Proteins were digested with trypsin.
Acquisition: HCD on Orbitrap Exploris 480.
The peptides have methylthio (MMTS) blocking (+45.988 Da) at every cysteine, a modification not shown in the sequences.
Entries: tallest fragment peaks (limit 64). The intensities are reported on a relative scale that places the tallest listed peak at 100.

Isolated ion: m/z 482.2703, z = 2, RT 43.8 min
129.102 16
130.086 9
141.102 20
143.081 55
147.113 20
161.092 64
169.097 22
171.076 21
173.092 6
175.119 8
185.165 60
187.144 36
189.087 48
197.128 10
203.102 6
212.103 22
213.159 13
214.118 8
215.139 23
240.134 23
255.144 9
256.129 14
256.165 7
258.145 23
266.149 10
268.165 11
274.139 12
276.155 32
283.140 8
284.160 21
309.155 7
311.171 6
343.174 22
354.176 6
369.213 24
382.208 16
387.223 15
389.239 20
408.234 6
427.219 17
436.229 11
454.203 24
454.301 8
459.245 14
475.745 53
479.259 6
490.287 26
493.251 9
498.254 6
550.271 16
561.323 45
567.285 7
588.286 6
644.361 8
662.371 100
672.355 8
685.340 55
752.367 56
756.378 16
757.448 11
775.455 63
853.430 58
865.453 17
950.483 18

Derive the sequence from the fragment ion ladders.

Precursor neutral mass is 962.526 Da (m/z 482.2703, charge state 2+).

y ions in order from the C-terminus, measured from water plus a proton (19.018):
y1 147.113: +128.095 = K
y2 276.155: +129.042 = E
y3 389.239: +113.084 = L/I
y4 490.287: +101.048 = T
y5 561.323: +71.036 = A
y6 662.371: +101.048 = T
y7 775.455: +113.084 = L/I
What is left from the last y ion to MH+: 188.08 = a gap consistent with G + M, or S + T

From these steps alone: [gap 188.08]LTATLEK. Each L may be isoleucine.

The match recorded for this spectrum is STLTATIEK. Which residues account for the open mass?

188.08 Da is ST, whose residues add up to 188.080.
Its calculated mass is 962.528 Da, and the precursor gives 962.526.

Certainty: very strong, 99%
Assigned peaks: 147.113 -> y1 | 276.155 -> y2 | 389.239 -> y3 | 490.287 -> y4 | 561.323 -> y5 | 662.371 -> y6 | 775.455 -> y7 | 189.087 -> b2 | 129.102 -> y1-H2O | 130.086 -> y1-NH3 | 258.145 -> y2-H2O | 644.361 -> y6-H2O | 757.448 -> y7-H2O | 171.076 -> b2-H2O | 284.160 -> b3-H2O | 161.092 -> a2 | 256.129 -> internal TAT-H2O | 274.139 -> internal TAT | 387.223 -> internal TLTA
Further peaks fit a co-eluting peptide: GGPAAAAPPAPEHFR [z=3] - 175.119 -> y1 | 212.103 -> b3 | 283.140 -> b4 | 354.176 -> b5 | 459.245 -> y3 | 588.286 -> y4 | 685.340 -> y5 | 756.378 -> y6 | 853.430 -> y7 | 950.483 -> y8